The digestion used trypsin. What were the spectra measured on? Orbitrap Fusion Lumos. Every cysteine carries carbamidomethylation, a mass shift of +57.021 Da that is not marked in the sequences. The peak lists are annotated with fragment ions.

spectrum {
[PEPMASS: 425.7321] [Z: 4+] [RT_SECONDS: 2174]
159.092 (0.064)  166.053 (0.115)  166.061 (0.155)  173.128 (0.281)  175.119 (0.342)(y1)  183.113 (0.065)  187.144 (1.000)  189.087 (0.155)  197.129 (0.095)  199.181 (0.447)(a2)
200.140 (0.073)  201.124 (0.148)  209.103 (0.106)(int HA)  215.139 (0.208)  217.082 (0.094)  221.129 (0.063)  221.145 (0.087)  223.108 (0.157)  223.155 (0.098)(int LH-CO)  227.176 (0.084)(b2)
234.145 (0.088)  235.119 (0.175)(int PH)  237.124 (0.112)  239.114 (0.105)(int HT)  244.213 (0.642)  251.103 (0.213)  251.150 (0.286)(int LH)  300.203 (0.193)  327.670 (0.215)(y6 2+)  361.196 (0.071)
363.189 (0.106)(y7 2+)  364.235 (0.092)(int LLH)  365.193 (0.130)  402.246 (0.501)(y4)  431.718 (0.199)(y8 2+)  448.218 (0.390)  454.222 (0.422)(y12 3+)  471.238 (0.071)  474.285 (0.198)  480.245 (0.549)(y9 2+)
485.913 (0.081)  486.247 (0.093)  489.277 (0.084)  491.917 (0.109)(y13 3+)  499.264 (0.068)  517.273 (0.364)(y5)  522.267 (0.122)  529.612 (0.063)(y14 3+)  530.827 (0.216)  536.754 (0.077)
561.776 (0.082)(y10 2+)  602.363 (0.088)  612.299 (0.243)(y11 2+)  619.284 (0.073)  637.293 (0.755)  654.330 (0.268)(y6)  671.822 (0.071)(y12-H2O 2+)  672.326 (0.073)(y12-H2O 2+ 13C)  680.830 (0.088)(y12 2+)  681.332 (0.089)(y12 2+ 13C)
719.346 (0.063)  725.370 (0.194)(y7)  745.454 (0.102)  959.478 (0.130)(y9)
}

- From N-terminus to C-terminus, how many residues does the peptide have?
  Number of residues: 15.

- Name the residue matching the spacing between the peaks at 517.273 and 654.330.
  Observed 137.057, residue mass 137.059, matched to histidine (H).

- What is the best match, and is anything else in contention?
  {"ILLHTYPHAHN(+0.98)GAVR": 0.99}